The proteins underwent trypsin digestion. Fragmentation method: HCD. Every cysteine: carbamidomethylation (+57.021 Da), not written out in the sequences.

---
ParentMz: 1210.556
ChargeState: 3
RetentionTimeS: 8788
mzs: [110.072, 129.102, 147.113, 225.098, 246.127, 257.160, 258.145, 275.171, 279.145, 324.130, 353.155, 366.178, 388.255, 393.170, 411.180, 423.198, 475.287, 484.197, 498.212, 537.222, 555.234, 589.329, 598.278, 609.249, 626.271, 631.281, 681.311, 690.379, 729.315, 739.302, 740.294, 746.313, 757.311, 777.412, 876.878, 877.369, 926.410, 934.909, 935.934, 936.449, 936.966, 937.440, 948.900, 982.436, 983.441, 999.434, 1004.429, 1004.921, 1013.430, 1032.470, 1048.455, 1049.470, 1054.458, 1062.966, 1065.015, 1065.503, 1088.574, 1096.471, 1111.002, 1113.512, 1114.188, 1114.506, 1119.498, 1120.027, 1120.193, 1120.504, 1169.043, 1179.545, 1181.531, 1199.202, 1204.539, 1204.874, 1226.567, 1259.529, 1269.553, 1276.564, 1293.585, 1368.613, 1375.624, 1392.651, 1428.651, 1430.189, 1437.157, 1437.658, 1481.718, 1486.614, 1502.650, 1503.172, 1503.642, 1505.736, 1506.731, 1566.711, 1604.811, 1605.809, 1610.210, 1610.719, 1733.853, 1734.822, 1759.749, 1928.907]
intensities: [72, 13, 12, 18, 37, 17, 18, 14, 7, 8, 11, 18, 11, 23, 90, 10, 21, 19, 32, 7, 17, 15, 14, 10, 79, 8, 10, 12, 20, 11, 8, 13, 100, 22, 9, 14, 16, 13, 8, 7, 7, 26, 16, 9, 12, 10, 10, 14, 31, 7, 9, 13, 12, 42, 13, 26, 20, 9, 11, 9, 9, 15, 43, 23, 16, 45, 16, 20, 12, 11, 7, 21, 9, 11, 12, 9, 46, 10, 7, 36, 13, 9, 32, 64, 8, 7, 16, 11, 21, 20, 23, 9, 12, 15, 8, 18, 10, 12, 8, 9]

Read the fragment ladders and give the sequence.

A neutral mass of 3628.646 Da follows from the precursor at m/z 1210.556 with charge 3+.

y series, C-terminal end first, starting from the mass of water plus a proton (19.018):
y1 147.113: +128.095 = K
y2 275.171: +128.058 = Q
y3 388.255: +113.084 = L/I
y4 475.287: +87.032 = S
y5 589.329: +114.042 = N
y6 690.379: +101.050 = T
y7 777.412: +87.033 = S
y8 937.440: +160.028 = C(+57.02)
y9 1065.503: +128.063 = Q
y10 1179.545: +114.042 = N
y11 1293.585: +114.040 = N
y12 1392.651: +99.066 = V
y13 1505.736: +113.085 = L/I
y14 1604.811: +99.075 = V
y15 1733.853: +129.042 = E
Intact peptide (MH+) less the final y ion: 1895.80 = an unassigned stretch

b ions: N-terminus first, starting mass one proton (1.007):
b 411.180: +410.173 = an unassigned stretch
b 498.212: +87.032 = S
b 555.234: +57.022 = G
b 626.271: +71.037 = A
b 757.311: +131.040 = M
b 1096.471: +339.160 = an unassigned stretch
b 1259.529: +163.058 = Y
b 1759.749: +500.220 = an unassigned stretch

The complement of y 1733.853 lies 137.06 from b 1759.749: H

Result: <gap 410.173>SGAM<gap 339.160>Y<gap 500.220>HEVLVNNQCSTNSLQK, incomplete where a mass is shown. L = Leu or Ile.

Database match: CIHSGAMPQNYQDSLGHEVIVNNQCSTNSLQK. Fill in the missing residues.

C[Carbamidomethyl]IH accounts for the 410.173 gap (calc. 410.174).
PQN accounts for the 339.160 gap (calc. 339.154).
QDSLG accounts for the 500.220 gap (calc. 500.223).
Peptide mass: 3628.646 Da (calculated).

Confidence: 99%
Peak identities:
immonium H: 110.072
y_1-H2O: 129.102
y_1: 147.113
internal HS: 225.098
a_2: 246.127
y_2-H2O: 257.160
y_2-NH3: 258.145
y_2: 275.171
internal GHE: 324.130
internal HSGA: 353.155
internal HEV: 366.178
y_3: 388.255
b_3-H2O: 393.170
b_3: 411.180
internal GHEV: 423.198
y_4: 475.287
b_4: 498.212
b_5-H2O: 537.222
b_5: 555.234
y_5: 589.329
a_6: 598.278
b_6: 626.271
internal PQNYQ: 631.281
y_6: 690.379
a_7: 729.315
b_7-H2O: 739.302
internal PQNYQD: 746.313
b_7: 757.311
y_7: 777.412
y_8: 937.440
b_17²⁺: 948.900
b_18-H2O²⁺: 1004.429
b_18-NH3²⁺: 1004.921
b_18²⁺: 1013.430
b_19-NH3²⁺: 1054.458
b_19²⁺: 1062.966
y_9: 1065.503
b_10: 1096.471
b_20-NH3²⁺: 1111.002
b_20²⁺: 1119.498
b_21²⁺: 1169.043
y_10: 1179.545
p-NH3³⁺: 1204.874
b_11: 1259.529
y_11-NH3: 1276.564
y_11: 1293.585
y_12-NH3: 1375.624
y_12: 1392.651
y_25-NH3²⁺: 1428.651
y_13: 1505.736
y_13 isotope: 1506.731
y_14: 1604.811
y_14 isotope: 1605.809
y_15: 1733.853
b_16: 1759.749